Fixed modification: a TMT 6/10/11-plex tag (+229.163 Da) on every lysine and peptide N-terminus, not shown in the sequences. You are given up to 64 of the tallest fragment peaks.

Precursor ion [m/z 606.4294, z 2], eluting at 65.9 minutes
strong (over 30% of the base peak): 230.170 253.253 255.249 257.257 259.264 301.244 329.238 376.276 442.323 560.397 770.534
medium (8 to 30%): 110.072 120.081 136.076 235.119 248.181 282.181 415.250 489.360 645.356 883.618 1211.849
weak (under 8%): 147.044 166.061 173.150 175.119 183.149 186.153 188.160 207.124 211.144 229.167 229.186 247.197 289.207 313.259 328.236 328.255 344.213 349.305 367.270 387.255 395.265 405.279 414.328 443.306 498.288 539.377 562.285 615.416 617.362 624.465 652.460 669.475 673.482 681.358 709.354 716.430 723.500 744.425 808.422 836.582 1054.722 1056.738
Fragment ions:
- intact tag, 230.17
- b1, 329.24
- y1, 376.28
- y5, 770.53
- a1, 301.24
- b2, 442.32
- y3, 560.40
- y2, 489.36
- prec, 1211.85
- y6, 883.62
- int(PIA), 282.18
- b5, 723.50
- a2, 414.33
- b4, 652.46
- y4, 673.48
- b6, 836.58
- a4, 624.47
- b3, 539.38
- int(LPIA), 395.27
Peptide call: VLPIALK, 99%
Formula: C53[13C]8H108N10[15N]2O12; Calculated monoisotopic mass: 1210.8419 Da; Precursor error: +2.0 ppm; Bond coverage: 6 of 6; Residues whose order the peaks leave open: none

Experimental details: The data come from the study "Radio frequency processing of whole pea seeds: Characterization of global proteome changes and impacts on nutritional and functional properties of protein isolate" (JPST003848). The sample was taken from Lathyrus oleraceus subsp. oleraceus. Sample details: material: seed protein isolate. Digestion of the proteins employed trypsin. Mass spectrometer used: Q Exactive.